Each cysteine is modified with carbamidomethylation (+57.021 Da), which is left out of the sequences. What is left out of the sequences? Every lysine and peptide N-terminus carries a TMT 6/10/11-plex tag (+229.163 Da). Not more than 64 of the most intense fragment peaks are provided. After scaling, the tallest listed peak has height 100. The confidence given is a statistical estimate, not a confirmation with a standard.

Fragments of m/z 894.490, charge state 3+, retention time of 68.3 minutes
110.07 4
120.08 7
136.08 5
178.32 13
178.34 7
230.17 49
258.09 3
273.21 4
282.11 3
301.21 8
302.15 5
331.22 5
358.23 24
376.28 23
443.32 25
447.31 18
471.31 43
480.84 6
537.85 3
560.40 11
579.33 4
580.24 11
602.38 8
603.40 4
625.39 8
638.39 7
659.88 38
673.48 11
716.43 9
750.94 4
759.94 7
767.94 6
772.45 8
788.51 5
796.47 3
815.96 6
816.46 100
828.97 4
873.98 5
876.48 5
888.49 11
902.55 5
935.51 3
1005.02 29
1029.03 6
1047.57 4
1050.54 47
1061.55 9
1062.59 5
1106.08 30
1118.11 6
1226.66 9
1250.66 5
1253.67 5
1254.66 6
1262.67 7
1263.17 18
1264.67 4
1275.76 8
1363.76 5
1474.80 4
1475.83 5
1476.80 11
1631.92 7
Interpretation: AGLPGFYDPCVGEEKNLK [confident]
PTMs: only the fixed ones; Chemical formula: C113[13C]12H196N25[15N]3O34S; Calculated mass: 2680.4503 Da; Intensity explained: 60%; Bond coverage: 12 of 17; Protein's organism: Homo sapiens; Precursor neutral mass: 2680.448 Da; Order not shown by the fragments: P4-G5, C10-V11, G12-E14, N16-L17
Explained peaks:
  120.08 Imm-F
  136.08 Imm-Y
  230.17 tag ion
  258.09 int. PC
  273.21 a1
  301.21 b1
  302.15 int. PGF
  358.23 b2
  376.28 y1
  443.32 a3
  471.31 b3
  480.84 y4++
  580.24 int. PGFYD
  603.40 y3
  625.39 b5
  638.39 y7++
  767.94 y9++
  772.45 b6
  816.46 y10++
  873.98 y11++
  888.49 precursor-H2O+++
  935.51 b7
  1029.03 y13++
  1050.54 b8
  1106.08 y15++
  1275.76 y7
  1631.92 y10

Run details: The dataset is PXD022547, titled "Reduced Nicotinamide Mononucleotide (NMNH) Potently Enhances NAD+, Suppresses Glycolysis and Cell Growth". Source organism: Homo sapiens. Sample conditions: material: cultured cells. Digestion was done with trypsin. Instrument: Orbitrap Fusion Lumos (fragmentation by HCD).